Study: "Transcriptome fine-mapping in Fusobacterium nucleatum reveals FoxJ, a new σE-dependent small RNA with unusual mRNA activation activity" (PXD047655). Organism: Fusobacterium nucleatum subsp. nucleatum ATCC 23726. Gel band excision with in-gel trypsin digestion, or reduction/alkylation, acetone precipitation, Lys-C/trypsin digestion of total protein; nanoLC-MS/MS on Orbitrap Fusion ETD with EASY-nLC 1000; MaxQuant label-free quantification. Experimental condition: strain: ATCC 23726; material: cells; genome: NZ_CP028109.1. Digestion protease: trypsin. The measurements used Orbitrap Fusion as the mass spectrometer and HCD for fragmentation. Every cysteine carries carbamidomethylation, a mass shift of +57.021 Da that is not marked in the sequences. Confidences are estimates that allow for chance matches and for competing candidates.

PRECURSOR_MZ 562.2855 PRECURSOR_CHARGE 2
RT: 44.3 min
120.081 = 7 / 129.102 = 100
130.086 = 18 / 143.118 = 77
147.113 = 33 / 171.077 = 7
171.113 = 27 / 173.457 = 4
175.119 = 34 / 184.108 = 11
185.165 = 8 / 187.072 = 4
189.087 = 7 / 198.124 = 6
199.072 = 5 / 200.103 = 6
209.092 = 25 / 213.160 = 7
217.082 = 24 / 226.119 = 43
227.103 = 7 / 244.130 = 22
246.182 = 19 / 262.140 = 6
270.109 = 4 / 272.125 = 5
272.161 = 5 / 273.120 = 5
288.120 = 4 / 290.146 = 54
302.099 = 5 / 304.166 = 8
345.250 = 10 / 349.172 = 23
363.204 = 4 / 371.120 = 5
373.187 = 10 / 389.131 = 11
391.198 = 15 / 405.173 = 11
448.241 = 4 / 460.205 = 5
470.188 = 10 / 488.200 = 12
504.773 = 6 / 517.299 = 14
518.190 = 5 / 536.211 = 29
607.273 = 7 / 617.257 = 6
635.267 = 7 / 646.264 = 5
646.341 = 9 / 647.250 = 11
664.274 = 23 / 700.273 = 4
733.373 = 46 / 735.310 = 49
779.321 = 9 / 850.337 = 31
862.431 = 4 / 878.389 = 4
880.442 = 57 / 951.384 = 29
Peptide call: DKFSEGDVVK
Match probability: 99%
PTMs: none; Formula: C49H78N12O18; Explained intensity: 43%; Bond coverage: 8 of 9; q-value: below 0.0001; From protein: 4-hydroxy-3-methylbut-2-enyl diphosphate reductase (ispH, Q8RI52); Residues: 775-784; Protein's organism: Fusobacterium nucleatum; Precursor neutral mass: 1122.556 Da; Order not shown by the fragments: G6-D7
What each peak is:
m/z 147.113: y1
m/z 246.182: y2
m/z 345.250: y3
m/z 517.299: y5
m/z 646.341: y6
m/z 733.373: y7
m/z 880.442: y8
m/z 504.773: y9^2+
m/z 244.130: b2
m/z 391.198: b3
m/z 607.273: b5
m/z 779.321: b7
m/z 878.389: b8
m/z 129.102: y1-H2O
m/z 130.086: y1-NH3
m/z 862.431: y8-H2O
m/z 226.119: b2-H2O
m/z 227.103: b2-NH3
m/z 373.187: b3-H2O
m/z 363.204: a3
m/z 272.125: GDV internal
m/z 302.099: EGD internal
m/z 389.131: SEGD internal
m/z 120.081: imm. F
Further peaks fit a co-eluting peptide: GLTDAQMDDR/2 at m/z 561.25, with b2 171.113, y1 175.119, b3 272.161, y2 290.146, y3 405.173, y4 536.211, y5 664.274, y6 735.310, y7 850.337, y8 951.384